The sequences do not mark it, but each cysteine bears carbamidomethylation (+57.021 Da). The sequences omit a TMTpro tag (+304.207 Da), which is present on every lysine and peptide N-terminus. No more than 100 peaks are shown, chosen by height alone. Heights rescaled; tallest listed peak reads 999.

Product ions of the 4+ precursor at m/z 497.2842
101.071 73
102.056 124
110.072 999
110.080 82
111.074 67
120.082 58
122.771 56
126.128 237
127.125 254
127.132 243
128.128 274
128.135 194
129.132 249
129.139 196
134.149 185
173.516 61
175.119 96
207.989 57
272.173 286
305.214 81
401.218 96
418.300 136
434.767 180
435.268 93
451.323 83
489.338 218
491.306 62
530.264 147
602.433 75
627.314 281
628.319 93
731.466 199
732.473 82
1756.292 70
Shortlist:
* LALEHILQHPEEPR (99%)
Theoretical neutral mass: 1985.1019 Da | Error: +2.9 ppm | Matched intensity: 90% | Bonds covered: 10 of 13 | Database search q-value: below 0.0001 | Protein match: Lysosomal enzyme trafficking factor (Lyset, Q8BH26) | Species: Mus musculus | Measured neutral mass: 1985.108 Da | Residues the ladder does not order: L3-E4, L7-H9
Identified fragments: immonium Q at 101.071 | immonium E at 102.056 | immonium H at 110.072 | immonium H isotope at 111.074 | reporter at 126.128 | reporter at 127.125 | reporter at 127.132 | reporter at 128.128 | reporter at 128.135 | reporter at 129.132 | reporter at 129.139 | reporter at 134.149 | y1 at 175.119 | y2 at 272.173 | tag ion at 305.214 | y3 at 401.218 | b1 at 418.300 | b5++ at 434.767 | b5++ isotope at 435.268 | b2 at 489.338 | b6++ at 491.306 | y4 at 530.264 | y5 at 627.314 | y5 isotope at 628.319 | b4 at 731.466 | b4 isotope at 732.473

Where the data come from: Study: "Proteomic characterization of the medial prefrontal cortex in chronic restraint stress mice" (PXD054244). The sample was taken from Mus musculus. The sample: material: medial prefrontal cortex. The protein sample was treated with trypsin for digestion. Data were collected on Orbitrap Fusion Lumos.